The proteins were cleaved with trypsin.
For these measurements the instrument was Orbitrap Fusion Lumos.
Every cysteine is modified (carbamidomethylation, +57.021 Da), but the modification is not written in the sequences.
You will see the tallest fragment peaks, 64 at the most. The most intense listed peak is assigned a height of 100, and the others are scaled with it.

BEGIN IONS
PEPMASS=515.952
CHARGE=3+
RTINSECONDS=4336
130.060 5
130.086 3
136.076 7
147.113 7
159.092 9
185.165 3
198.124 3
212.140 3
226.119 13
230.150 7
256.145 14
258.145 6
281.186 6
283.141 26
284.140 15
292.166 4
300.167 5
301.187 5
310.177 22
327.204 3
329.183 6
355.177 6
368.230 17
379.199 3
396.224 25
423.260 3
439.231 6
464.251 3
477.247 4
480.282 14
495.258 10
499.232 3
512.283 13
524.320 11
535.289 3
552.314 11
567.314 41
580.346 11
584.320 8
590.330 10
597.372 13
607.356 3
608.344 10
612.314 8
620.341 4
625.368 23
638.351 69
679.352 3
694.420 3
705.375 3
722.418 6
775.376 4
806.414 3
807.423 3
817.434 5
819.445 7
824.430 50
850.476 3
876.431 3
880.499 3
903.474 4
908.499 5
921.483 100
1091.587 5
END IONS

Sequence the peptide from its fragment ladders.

Converting the precursor at m/z 515.952 (3+) to neutral mass gives 1544.834 Da.

From a start of water plus a proton (19.018), the y ions read from the C-terminal end:
y1 147.113: +128.095 = K
y2 310.177: +163.064 = Y
y3 423.260: +113.083 = L/I
y4 480.282: +57.022 = G
y5 567.314: +87.032 = S
y6 638.351: +71.037 = A
y7 824.430: +186.079 = W
y8 921.483: +97.053 = P
y10 1091.587: +170.104 = a gap (could be A + V, or G + L/I, in either order)
Interval from the last y ion to the full peptide (MH+): 454.25 = a gap (residues unknown)

b ions: N-terminus first, starting mass one proton (1.007):
b2 230.150: +229.143 = a gap (could be K + T, in either order)
b3 327.204: +97.054 = P
b5 512.283: +185.079 = a gap (could be A + N, or G + Q, in either order)
b6 625.368: +113.085 = L/I
b7 722.418: +97.050 = P
b8 908.499: +186.081 = W

Joining the ladders at b 327.204 and y 1091.587: 128.06 = Q
Joining the ladders at b 512.283 and y 1091.587: 57.02 = G

Result: [229.143]PQGLPWASGLYK, incomplete where a mass is shown. Any L could be I.

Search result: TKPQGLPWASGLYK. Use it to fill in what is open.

229.143 Da is TK, whose residues add up to 229.143.
Whole peptide: calculated 1544.835 Da, measured 1544.834.

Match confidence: near certain, 99%
Marked peaks:
m/z 921.483: y8
m/z 638.351: y6
m/z 824.430: y7
m/z 567.314: y5
m/z 283.141: internal-PQG
m/z 396.224: internal-PQGL
m/z 625.368: b6
m/z 310.177: y2
m/z 284.140: internal-PW
m/z 256.145: internal-PW-CO
m/z 480.282: y4
m/z 226.119: internal-PQ
m/z 512.283: b5
m/z 597.372: a6
m/z 608.344: b6-NH3
m/z 495.258: b5-NH3
m/z 159.092: immonium W
m/z 612.314: internal-PWASGL
m/z 230.150: b2
m/z 147.113: y1
m/z 136.076: immonium Y
m/z 722.418: b7
m/z 258.145: internal-SGL
m/z 355.177: internal-PWA
m/z 329.183: internal-ASGL
m/z 1091.587: y10
m/z 908.499: b8
m/z 903.474: y8-H2O
m/z 292.166: y2-H2O
m/z 620.341: y6-H2O
m/z 327.204: b3
m/z 499.232: internal-PWASG
m/z 607.356: b6-H2O
m/z 880.499: a8
m/z 423.260: y3
m/z 679.352: internal-PQGLPW
m/z 806.414: y7-H2O
m/z 130.086: y1-NH3
m/z 694.420: a7
m/z 198.124: internal-PQ-CO
m/z 212.140: b2-H2O